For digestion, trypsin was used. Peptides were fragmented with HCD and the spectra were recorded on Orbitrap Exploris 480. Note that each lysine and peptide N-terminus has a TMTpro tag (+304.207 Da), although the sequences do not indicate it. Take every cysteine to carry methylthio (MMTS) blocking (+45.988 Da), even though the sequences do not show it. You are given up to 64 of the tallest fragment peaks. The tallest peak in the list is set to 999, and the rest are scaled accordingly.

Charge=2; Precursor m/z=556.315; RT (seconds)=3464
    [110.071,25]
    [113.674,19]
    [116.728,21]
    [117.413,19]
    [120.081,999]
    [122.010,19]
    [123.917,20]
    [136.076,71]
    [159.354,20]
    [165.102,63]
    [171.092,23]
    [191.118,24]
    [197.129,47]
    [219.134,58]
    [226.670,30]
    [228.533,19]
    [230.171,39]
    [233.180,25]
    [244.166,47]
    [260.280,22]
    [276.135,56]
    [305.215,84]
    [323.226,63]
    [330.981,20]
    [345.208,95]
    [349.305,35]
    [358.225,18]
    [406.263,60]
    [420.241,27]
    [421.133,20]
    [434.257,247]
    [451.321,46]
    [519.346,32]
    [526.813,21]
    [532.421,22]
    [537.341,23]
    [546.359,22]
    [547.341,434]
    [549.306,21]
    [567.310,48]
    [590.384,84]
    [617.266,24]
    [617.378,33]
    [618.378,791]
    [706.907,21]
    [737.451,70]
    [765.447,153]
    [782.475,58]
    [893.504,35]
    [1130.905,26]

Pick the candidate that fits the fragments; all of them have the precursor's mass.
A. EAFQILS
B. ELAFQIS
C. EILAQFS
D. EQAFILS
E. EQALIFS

Choice B, ELAFQIS. In terms of matched b and y ions, the counts are 3 for A, 6 for B, 2 for C, 3 for D and 1 for E.

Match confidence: strong
Fragment ions: y2 = 219.134, b1 = 434.257, b2 = 547.341, b3 = 618.378, b4 = 765.447, b5 = 893.504, a1 = 406.263, a2 = 519.346, a3 = 590.384, a4 = 737.451, internal FQ = 276.135, imm(F) = 120.081, intact tag = 305.215